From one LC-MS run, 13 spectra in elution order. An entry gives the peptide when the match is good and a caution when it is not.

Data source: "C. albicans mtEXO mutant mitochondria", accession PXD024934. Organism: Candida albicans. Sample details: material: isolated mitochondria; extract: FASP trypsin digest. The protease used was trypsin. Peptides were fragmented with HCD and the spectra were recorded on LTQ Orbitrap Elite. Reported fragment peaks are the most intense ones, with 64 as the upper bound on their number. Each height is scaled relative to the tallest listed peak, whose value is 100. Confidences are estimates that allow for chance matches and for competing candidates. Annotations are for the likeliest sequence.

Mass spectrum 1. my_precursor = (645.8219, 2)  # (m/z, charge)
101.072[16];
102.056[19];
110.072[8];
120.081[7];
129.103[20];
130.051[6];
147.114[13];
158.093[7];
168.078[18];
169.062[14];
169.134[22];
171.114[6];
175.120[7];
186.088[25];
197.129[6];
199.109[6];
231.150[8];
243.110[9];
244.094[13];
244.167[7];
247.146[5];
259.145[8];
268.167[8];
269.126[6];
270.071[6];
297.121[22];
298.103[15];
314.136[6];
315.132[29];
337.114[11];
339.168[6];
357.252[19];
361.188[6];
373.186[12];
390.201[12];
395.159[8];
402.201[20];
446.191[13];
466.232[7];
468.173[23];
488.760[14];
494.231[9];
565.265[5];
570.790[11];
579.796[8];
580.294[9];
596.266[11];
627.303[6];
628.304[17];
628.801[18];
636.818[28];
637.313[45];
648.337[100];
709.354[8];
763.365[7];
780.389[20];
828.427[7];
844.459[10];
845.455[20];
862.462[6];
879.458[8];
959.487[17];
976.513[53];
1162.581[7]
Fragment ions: 270.071 y(2), 468.173 y(4), 596.266 y(5), 709.354 y(6), 780.389 y(7), 879.458 y(8), 976.513 y(9), 488.760 y(9)++, 1162.581 y(11), 186.088 b(2), 315.132 b(3), 579.796 b(11)++, 763.365 y(7)-NH3, 959.487 y(9)-NH3, 168.078 b(2)-H2O, 169.062 b(2)-NH3, 297.121 b(3)-H2O, 298.103 b(3)-NH3, 395.159 b(4)-NH3, 494.231 b(5)-NH3, 565.265 b(6)-NH3, 570.790 b(11)-H2O++, 101.072 a(1), 158.093 a(2), 636.818 p-H2O++, 637.313 p-NH3++, 169.134 int(PV-CO), 171.114 int(VA), 197.129 int(PV), 199.109 int(PT), 268.167 int(PVA), 102.056 imm. E, 580.294 b(11)++ isotope
Proposed peptide: QGEPVALKPTDN plus a sodium ion in place of a proton (+21.982 Da), site not determined 90%

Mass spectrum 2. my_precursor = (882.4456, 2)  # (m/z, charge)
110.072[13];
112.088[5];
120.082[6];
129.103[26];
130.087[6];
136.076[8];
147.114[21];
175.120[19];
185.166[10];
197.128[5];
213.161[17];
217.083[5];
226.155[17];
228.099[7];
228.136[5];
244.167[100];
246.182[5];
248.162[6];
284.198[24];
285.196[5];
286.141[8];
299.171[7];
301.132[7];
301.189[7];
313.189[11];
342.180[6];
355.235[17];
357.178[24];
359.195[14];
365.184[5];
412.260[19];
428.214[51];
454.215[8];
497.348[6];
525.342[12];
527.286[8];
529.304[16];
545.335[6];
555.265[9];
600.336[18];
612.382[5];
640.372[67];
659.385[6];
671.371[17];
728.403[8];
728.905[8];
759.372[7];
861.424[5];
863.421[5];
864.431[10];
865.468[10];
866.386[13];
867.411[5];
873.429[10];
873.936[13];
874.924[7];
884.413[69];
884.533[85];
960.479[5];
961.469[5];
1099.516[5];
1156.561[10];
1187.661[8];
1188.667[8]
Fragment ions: 147.114 y(1), 244.167 y(2), 301.189 y(3), 884.413 y(8), 1099.516 y(10), 1156.561 y(11), 759.372 y(14)++, 129.103 y(1)-H2O, 130.087 y(1)-NH3, 226.155 y(2)-H2O, 866.386 y(8)-H2O, 228.099 b(3)-H2O, 873.429 p-NH3++, 313.189 int(SKP), 359.195 int(TLGS), 120.082 imm. F, 873.936 p-NH3++ isotope
Proposed peptide: SSAFTLGSKPENNEGPK picked at isotope +1 80%; or something else 20%

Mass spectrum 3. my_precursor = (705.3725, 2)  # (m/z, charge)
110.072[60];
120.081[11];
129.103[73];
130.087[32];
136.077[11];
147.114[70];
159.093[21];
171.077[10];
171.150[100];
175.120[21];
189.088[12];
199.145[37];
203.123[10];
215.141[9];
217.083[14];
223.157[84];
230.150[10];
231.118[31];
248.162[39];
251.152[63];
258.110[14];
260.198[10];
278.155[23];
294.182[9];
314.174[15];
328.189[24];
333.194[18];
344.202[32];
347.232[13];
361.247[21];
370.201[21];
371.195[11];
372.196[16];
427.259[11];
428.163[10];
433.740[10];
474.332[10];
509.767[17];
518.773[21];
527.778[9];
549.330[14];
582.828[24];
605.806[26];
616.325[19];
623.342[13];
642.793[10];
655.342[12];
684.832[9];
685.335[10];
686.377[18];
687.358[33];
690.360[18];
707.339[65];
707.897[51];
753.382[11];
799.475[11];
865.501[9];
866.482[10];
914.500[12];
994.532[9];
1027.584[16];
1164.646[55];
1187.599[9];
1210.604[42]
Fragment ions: 147.114 y(1), 260.198 y(2), 347.232 y(3), 623.342 y(5), 994.532 y(8), 1210.604 y(10), 605.806 y(10)++, 655.342 y(11)++, 199.145 b(2), 129.103 y(1)-H2O, 130.087 y(1)-NH3, 171.150 a(2), 120.081 imm. F
Proposed peptide: VVSEENKFESIK picked at isotope +1 99%

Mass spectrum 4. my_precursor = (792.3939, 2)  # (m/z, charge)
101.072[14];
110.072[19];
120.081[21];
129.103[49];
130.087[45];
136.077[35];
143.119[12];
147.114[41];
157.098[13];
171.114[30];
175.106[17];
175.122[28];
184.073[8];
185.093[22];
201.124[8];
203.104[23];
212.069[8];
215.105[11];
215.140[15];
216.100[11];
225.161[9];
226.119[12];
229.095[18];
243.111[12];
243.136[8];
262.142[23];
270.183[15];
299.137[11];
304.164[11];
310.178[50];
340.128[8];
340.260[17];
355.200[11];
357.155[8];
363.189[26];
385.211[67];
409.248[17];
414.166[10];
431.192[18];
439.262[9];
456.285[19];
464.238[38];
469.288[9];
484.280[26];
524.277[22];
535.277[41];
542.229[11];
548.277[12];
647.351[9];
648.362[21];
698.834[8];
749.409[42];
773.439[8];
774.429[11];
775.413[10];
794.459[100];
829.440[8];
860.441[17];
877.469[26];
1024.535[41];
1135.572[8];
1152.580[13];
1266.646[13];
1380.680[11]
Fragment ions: 147.114 y(1), 262.142 y(2), 363.189 y(3), 464.238 y(4), 535.277 y(5), 648.362 y(6), 749.409 y(7), 877.469 y(8), 1024.535 y(9), 1266.646 y(11), 1380.680 y(12), 203.104 b(2), 431.192 b(4), 129.103 y(1)-H2O, 130.087 y(1)-NH3, 860.441 y(8)-NH3, 1135.572 y(10)-NH3, 185.093 b(2)-H2O, 299.137 b(3)-H2O, 414.166 b(4)-NH3, 542.229 b(5)-NH3, 175.106 a(2), 215.140 int(TL), 216.100 int(TN), 229.095 int(NN), 243.111 int(NQ), 357.155 int(NNQ), 101.072 imm. Q, 120.081 imm. F
Proposed peptide: TTNNQFQTLATTDK picked at isotope +1 99%

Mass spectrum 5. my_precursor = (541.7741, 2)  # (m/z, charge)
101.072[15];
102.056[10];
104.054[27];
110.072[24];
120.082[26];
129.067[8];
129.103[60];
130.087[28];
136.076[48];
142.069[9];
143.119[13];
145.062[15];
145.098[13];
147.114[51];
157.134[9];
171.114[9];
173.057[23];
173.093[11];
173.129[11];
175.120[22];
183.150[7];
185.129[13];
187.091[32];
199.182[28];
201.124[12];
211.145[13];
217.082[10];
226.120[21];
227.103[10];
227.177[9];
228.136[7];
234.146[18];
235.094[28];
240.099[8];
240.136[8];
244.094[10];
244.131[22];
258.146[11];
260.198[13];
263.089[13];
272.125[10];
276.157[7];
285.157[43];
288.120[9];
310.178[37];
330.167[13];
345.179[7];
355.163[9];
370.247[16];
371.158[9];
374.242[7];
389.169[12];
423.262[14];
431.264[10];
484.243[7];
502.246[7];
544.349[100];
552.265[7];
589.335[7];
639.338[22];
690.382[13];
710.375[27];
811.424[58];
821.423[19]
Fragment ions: 147.114 y(1), 310.178 y(2), 423.262 y(3), 639.338 y(5), 710.375 y(6), 811.424 y(7), 173.057 b(2), 272.125 b(3), 129.103 y(1)-H2O, 130.087 y(1)-NH3, 355.163 b(4)-H2O, 145.062 a(2), 244.131 a(3), 240.136 int(GVT-H2O), 258.146 int(GVT), 288.120 int(ASE), 330.167 int(SEL), 389.169 int(TASE), 102.056 imm. E, 136.076 imm. Y
Proposed peptide: N(deam)GVTASELYK 98%

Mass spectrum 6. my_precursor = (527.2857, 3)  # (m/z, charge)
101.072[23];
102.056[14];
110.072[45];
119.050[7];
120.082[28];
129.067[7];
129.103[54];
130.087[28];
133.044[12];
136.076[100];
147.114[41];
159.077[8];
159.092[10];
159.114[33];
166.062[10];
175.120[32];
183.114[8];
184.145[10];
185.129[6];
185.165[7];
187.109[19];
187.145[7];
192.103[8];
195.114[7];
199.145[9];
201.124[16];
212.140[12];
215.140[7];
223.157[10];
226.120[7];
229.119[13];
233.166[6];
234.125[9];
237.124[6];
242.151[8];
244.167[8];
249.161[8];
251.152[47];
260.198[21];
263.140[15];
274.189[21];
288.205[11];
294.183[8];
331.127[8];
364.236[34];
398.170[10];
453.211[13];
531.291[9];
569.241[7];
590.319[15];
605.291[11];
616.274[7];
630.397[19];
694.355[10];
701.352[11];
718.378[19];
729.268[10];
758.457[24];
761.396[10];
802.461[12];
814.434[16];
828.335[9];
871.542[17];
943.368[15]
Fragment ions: 147.114 y(1), 260.198 y(2), 590.319 y(5), 718.378 y(6), 251.152 b(2), 364.236 b(3), 761.396 b(7), 129.103 y(1)-H2O, 130.087 y(1)-NH3, 701.352 y(6)-NH3, 223.157 a(2), 331.127 int(TND), 398.170 int(PGEN), 101.072 imm. Q, 102.056 imm. E, 110.072 imm. H
Proposed peptide: LHIPGENVQTNDLK picked at isotope +2 99%

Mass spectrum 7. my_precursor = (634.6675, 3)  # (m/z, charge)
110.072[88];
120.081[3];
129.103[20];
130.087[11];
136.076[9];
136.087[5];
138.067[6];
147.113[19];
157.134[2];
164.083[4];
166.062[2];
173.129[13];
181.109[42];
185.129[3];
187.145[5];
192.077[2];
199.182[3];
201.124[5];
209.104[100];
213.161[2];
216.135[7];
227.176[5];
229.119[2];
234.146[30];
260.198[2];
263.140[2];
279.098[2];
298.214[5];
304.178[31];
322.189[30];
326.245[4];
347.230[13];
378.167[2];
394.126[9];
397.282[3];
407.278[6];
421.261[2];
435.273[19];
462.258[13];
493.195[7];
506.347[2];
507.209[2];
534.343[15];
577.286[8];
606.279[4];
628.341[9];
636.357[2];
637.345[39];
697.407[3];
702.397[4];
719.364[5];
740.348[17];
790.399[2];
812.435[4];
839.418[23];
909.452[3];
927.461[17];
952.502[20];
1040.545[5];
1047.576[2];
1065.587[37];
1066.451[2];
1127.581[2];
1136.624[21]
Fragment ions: no assignments
Proposed peptide: no confident match

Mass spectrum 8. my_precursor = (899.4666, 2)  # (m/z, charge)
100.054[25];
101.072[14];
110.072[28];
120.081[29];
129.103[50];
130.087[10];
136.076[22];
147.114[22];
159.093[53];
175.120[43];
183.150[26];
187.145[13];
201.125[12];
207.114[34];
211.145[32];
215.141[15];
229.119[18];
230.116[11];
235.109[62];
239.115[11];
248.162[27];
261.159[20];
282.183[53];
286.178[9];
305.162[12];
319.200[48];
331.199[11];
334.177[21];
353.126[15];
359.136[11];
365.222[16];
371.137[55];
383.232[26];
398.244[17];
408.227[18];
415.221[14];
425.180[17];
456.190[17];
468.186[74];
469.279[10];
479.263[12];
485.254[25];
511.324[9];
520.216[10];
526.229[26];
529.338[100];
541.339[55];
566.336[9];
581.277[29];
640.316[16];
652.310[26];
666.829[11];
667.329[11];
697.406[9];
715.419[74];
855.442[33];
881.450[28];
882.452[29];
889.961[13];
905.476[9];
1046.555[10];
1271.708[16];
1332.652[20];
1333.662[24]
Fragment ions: 147.114 y(1), 261.159 y(2), 408.227 y(3), 479.263 y(4), 1046.555 y(9), 1271.708 y(11), 425.180 b(4), 526.229 b(5), 129.103 y(1)-H2O, 130.087 y(1)-NH3, 889.961 p-H2O++, 110.072 imm. H, 120.081 imm. F
Proposed peptide: SEAHTPKPEILDAFNK picked at isotope +1 90%

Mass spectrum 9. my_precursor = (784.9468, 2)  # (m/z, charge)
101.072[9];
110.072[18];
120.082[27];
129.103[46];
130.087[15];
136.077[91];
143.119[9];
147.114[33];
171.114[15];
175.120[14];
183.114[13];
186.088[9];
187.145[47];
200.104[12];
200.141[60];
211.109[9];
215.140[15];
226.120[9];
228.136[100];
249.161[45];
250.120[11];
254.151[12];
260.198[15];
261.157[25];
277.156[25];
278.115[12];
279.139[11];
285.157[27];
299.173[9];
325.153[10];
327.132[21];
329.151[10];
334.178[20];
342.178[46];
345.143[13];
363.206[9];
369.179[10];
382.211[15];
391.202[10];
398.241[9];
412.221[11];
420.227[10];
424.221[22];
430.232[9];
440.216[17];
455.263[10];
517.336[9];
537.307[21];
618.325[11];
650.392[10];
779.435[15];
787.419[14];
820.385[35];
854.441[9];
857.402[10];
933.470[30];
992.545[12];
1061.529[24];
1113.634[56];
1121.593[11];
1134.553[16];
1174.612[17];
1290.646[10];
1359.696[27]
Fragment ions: 147.114 y(1), 260.198 y(2), 1113.634 y(10), 228.136 b(2), 342.178 b(3), 455.263 b(4), 129.103 y(1)-H2O, 130.087 y(1)-NH3, 211.109 b(2)-NH3, 325.153 b(3)-NH3, 200.141 a(2), 412.221 int(NLPS), 101.072 imm. Q
Proposed peptide: NLNLPSNLNSQIIK picked at isotope +1 85%; or something else 15%

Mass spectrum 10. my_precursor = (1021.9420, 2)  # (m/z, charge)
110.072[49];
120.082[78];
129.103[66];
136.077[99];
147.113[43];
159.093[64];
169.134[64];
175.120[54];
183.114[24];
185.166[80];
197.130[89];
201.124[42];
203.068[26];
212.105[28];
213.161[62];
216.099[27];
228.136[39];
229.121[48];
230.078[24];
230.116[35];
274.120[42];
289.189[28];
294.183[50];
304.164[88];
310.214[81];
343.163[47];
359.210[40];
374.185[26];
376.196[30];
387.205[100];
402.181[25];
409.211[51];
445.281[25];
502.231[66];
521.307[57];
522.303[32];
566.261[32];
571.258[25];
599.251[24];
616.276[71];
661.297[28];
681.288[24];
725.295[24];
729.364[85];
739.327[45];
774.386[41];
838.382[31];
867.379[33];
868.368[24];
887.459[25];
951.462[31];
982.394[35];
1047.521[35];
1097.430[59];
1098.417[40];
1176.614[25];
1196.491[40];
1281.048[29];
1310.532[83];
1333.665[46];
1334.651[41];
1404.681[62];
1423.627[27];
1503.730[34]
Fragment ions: 175.120 y(1), 304.164 y(2), 566.261 y(4), 681.288 y(5), 867.379 y(6), 982.394 y(7), 1097.430 y(8), 1196.491 y(9), 1310.532 y(10), 1423.627 y(11), 229.121 b(2), 201.124 a(2), 120.082 imm. F, 159.093 imm. W
Proposed peptide: LDSDSTLNVDDWDFDER picked at isotope +1 99%

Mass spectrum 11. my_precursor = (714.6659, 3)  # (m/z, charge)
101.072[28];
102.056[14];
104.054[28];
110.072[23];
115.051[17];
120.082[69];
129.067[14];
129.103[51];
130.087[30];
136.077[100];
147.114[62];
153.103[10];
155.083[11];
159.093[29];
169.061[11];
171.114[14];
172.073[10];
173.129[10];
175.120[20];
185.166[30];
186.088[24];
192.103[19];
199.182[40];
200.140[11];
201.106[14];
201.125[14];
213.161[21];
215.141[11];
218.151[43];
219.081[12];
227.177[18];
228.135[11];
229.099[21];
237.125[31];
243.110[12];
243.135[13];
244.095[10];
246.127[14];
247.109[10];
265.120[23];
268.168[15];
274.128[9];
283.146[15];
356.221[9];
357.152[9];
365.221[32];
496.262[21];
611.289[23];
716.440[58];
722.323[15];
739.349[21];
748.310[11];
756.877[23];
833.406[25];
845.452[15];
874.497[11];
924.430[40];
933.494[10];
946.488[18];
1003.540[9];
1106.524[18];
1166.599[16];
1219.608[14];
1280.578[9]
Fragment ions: 147.114 y(1), 218.151 y(2), 365.221 y(3), 496.262 y(4), 611.289 y(5), 739.349 y(6), 924.430 y(8), 1280.578 y(13), 171.114 b(2), 268.168 b(3), 129.103 y(1)-H2O, 130.087 y(1)-NH3, 200.140 y(2)-H2O, 201.125 y(2)-NH3, 722.323 y(6)-NH3, 153.103 b(2)-H2O, 172.073 int(GGG), 228.135 int(LGG), 243.110 int(GGQ), 101.072 imm. Q, 104.054 imm. M, 120.082 imm. F
Proposed peptide: LGPMMSMLGGGGQGQQDMFAK picked at isotope +1 99%

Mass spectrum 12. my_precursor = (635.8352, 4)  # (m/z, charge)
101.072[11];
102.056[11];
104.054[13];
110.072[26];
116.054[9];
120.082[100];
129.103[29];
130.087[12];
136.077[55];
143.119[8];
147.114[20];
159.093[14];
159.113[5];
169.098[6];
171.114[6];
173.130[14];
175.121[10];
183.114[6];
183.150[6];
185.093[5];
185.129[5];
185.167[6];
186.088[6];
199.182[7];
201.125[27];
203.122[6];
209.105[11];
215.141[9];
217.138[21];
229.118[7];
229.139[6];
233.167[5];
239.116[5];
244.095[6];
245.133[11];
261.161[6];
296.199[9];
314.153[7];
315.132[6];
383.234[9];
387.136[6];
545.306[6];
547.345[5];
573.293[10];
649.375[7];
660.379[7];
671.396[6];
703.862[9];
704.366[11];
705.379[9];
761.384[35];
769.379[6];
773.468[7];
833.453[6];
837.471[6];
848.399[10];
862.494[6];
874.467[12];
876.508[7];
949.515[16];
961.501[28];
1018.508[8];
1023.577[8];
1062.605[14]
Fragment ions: 147.114 y(1), 547.345 y(4), 183.114 y(4)+++, 862.494 y(7), 949.515 y(8), 1062.605 y(9), 573.293 b(5), 129.103 y(1)-H2O, 130.087 y(1)-NH3, 383.234 y(3)-NH3, 315.132 int(DQA), 101.072 imm. Q, 120.082 imm. F
Proposed peptide: KTDDLFSAATDQAIISSDIFRPK picked at isotope +1 85%; or something else 15%

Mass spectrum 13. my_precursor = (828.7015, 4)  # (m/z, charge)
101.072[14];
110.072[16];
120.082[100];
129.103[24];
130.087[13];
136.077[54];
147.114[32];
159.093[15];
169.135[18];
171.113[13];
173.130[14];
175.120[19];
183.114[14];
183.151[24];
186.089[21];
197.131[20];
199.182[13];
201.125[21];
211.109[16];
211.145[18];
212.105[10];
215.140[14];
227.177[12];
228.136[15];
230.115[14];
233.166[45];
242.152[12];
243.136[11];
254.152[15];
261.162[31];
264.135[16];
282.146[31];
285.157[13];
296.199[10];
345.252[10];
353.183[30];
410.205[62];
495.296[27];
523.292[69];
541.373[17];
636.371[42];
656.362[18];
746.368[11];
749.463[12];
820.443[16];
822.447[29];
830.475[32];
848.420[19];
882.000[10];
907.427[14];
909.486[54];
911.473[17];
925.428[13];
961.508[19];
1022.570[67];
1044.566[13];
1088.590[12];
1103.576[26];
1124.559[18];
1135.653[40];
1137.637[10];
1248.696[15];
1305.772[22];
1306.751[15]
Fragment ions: 147.114 y(1), 345.252 y(3), 173.130 y(3)++, 541.373 y(5), 882.000 y(17)++, 261.162 b(2), 925.428 b(8), 129.103 y(1)-H2O, 130.087 y(1)-NH3, 1044.566 y(21)-NH3++, 907.427 b(8)-H2O, 233.166 a(2), 212.105 int(AAS-H2O), 230.115 int(AAS), 242.152 int(AVA), 285.157 int(GQV), 296.199 int(PVV), 101.072 imm. Q, 110.072 imm. H, 120.082 imm. F
Proposed peptide: LFTSFDDVPIAAASIGQVHTAVAEDLTPVVVK picked at isotope +1 60%; or something else 40%